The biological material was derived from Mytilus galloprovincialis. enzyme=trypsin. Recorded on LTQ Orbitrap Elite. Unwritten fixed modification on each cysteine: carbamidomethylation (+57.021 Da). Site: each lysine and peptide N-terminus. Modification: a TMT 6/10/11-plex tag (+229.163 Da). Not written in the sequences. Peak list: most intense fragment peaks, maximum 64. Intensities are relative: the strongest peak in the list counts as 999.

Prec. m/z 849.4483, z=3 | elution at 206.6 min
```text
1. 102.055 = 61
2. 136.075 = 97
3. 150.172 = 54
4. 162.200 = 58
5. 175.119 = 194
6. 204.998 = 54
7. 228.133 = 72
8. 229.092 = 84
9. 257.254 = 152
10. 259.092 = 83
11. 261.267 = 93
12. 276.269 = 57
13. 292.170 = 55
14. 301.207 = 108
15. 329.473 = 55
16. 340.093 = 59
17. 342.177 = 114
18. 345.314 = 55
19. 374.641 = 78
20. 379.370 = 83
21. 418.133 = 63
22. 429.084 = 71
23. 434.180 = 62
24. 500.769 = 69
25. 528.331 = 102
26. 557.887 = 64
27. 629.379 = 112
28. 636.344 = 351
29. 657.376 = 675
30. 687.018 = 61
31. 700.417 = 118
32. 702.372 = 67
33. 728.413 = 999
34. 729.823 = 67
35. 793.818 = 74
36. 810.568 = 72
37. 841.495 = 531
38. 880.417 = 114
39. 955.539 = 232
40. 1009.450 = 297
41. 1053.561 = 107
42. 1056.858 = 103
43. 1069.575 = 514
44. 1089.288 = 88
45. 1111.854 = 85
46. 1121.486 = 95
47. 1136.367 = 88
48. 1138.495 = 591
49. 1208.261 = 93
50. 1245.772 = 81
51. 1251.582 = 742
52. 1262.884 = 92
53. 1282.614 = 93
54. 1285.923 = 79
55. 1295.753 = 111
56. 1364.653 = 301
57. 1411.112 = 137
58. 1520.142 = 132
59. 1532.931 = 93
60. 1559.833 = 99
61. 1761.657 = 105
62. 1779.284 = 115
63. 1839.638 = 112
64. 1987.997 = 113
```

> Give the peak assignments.
- 175.119: y1
- 636.344: y5
- 880.417: y7
- 1009.450: y8
- 1138.495: y9
- 1251.582: y10
- 1364.653: y11
- 301.207: b1
- 528.331: b3
- 657.376: b4
- 728.413: b5
- 841.495: b6
- 955.539: b7
- 1069.575: b8
- 1295.753: b10
- 1121.486: y9-NH3
- 629.379: a4
- 700.417: a5
- 228.133: int(IN)
- 229.092: int(NN)
- 259.092: int(EE)
- 342.177: int(LNN)
- 102.055: imm E
- 136.075: imm Y

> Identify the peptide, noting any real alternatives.
AINEALNNLLIEEEDYQGLR [99%]

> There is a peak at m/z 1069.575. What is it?
m/z 1069.575 represents b8, namely the first 8 residues (AINEALNN), charge 1+.